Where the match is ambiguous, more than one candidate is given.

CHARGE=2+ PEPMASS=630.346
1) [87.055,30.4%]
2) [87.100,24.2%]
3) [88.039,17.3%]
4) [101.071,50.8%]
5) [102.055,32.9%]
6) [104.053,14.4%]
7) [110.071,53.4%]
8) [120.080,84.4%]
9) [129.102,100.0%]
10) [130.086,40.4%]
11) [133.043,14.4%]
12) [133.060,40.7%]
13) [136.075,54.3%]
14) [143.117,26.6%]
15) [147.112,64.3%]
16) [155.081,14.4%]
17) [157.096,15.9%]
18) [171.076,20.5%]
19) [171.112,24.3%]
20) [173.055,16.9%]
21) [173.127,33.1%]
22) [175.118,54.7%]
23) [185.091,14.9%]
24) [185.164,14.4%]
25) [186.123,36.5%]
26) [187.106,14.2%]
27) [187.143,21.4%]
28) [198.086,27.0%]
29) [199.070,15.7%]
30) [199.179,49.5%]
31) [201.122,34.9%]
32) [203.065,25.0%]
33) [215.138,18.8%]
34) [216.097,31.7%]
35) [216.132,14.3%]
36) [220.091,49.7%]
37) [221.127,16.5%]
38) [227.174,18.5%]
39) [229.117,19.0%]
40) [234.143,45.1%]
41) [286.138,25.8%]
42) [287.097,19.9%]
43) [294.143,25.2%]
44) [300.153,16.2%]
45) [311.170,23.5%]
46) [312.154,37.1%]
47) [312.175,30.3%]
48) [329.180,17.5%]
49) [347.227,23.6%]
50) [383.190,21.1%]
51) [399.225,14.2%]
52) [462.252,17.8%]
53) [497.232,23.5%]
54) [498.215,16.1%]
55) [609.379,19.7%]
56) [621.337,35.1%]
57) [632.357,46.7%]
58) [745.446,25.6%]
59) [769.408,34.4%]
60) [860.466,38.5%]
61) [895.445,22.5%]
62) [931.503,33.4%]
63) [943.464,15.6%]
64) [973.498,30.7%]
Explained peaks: y1 = 147.112, y2 = 234.143, y3 = 347.227, y4 = 462.252, y6 = 632.357, y7 = 745.446, y8 = 860.466, y9 = 931.503, b2 = 216.097, b3 = 329.180, y1-H2O = 129.102, y1-NH3 = 130.086, y2-H2O = 216.132, b2-H2O = 198.086, b2-NH3 = 199.070, b3-H2O = 311.170, b3-NH3 = 312.154, b4-NH3 = 383.190, b5-H2O = 497.232, b5-NH3 = 498.215, b9-H2O = 895.445, a1 = 101.071, precursor-H2O(2+) = 621.337, int(DLG) = 286.138, int(LAD) = 300.153, int(DLGL) = 399.225, D immonium = 88.039
Assignment: QSLADLGLDISK
Match confidence: firm, 99%
PTMs: none; Chemical formula: C54H94N14O20; Theoretical neutral mass: 1258.6769 Da; Cleavages seen: 9 of 11; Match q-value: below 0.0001; Source protein: Solute carrier family 25 member 24 (slc25a24, A0A671YTJ7); Protein positions: 113-124; Taxon: Sparus aurata; Residues whose order the peaks leave open: Q1-S2, G7-L8

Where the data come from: The sample was taken from Sparus aurata. The sample: material: skin mucus; treatment: repeated net-handling. Protease used: trypsin. Instrument = Q Exactive.